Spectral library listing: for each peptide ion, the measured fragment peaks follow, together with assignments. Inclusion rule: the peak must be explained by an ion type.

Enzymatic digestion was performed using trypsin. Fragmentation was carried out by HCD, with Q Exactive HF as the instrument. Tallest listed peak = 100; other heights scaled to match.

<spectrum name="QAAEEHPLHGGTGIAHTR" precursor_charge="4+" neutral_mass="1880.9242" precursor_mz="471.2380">
<mz_array>101.07 102.06 110.07 112.09 143.12 158.09 171.11 172.11 175.12 182.09 183.08 195.09 198.11 200.10 207.12 235.12 242.63 249.10 251.15 267.11 276.17 324.64 336.18 348.20 382.17 406.22 413.22 484.26 494.75 503.76 511.21 561.62 608.83 634.78 648.28 654.36 812.43 869.45</mz_array>
<intensity_array>6 8 100 5 5 5 3 6 34 5 5 3 3 3 9 15 8 4 3 6 8 4 5 5 3 4 13 26 4 16 7 3 6 3 7 8 3 13</intensity_array>
<ion>"a1" "E immonium" "H immonium" "R-NH3 immonium" "int(GI-CO)" "y1-NH3" "int(GI)" "a2" "y1" "b2-H2O" "b2-NH3" "int(HG)" "y3-H2O++" "b2" "y3++" "int(HP)" "y4++" "int(EH-H2O)" "int(LH)" "int(EH)" "y2" "b6-H2O++" "y10+++" "int(HPL)" "b7++" "y12+++" "y3" "y4" "y10-H2O++" "y10++" "b5-H2O" "y16+++" "y12++" "b13-NH3++" "b6-H2O" "y6" "y8" "y9"</ion>
</spectrum>
Confidence: 0.99

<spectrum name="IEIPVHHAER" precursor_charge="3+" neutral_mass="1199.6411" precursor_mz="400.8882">
<mz_array>102.06 110.07 112.09 158.09 175.12 215.14 243.13 256.63 325.16 334.19 375.20 423.22 512.26 649.32 845.44</mz_array>
<intensity_array>5 62 10 13 100 24 12 5 23 5 9 24 17 12 9</intensity_array>
<ion>"E immonium" "H immonium" "R-NH3 immonium" "y1-NH3" "y1" "a2" "b2" "y4++" "y5++" "int(PVH)" "y3" "y7++" "y4" "y5" "y7"</ion>
</spectrum>
Confidence: 0.99

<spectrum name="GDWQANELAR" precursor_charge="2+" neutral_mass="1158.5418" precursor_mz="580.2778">
<mz_array>101.07 102.06 112.09 145.06 158.09 159.09 173.06 175.12 186.09 229.13 244.09 246.16 315.14 341.12 342.22 359.13 359.24 392.21 488.28 585.30 602.32 656.33 673.36 783.41 784.40 801.42 987.49</mz_array>
<intensity_array>10 4 2 2 5 100 3 28 3 3 3 10 8 9 2 4 9 4 6 2 23 2 57 3 20 26 3</intensity_array>
<ion>"Q immonium" "E immonium" "R-NH3 immonium" "a2" "y1-NH3" "W immonium" "b2" "y1" "int(AN)" "y2-NH3" "int(NE)" "y2" "int(WQ)" "b3-H2O" "y3-NH3" "b3" "y3" "y7-H2O++" "y4" "y5-NH3" "y5" "y6-NH3" "y6" "y7-H2O" "y7-NH3" "y7" "y8"</ion>
</spectrum>
Confidence: 0.99

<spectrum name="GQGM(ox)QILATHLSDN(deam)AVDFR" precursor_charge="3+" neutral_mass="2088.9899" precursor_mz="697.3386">
<mz_array>101.07 110.07 120.08 143.12 158.09 169.06 171.11 175.12 186.09 201.12 205.06 214.16 223.16 226.08 239.11 242.15 243.11 251.15 305.16 310.15 322.19 333.12 390.14 423.24 437.21 446.21 587.77 607.32 638.30 673.82 674.32 722.35 730.36 786.91 837.37 842.43 924.41 1037.49 1174.55 1275.59 1346.63</mz_array>
<intensity_array>13 47 9 5 6 25 4 19 21 5 9 4 6 5 5 4 12 6 4 5 100 12 3 5 4 4 10 13 6 5 5 12 13 6 8 8 35 20 9 5 5</intensity_array>
<ion>"Q immonium" "H immonium" "F immonium" "int(AV-CO)" "a2" "b2-NH3" "int(AV)" "y1" "b2" "int(LS)" "int(GM(ox))" "int(QI-CO)" "int(HL-CO)" "b3-NH3" "int(TH)" "int(QI)" "b3" "int(HL)" "y2-NH3" "int(ATH)" "y2" "int(QGM(ox))" "b4" "int(LATH)" "y3" "int(GM(ox)QI)" "y10++" "y5" "y11++" "y12++" "y12++ iso1" "y6" "y13++" "y14++" "y7" "y15-NH3++" "y8" "y9" "y10" "y11" "y12"</ion>
</spectrum>
Confidence: 0.99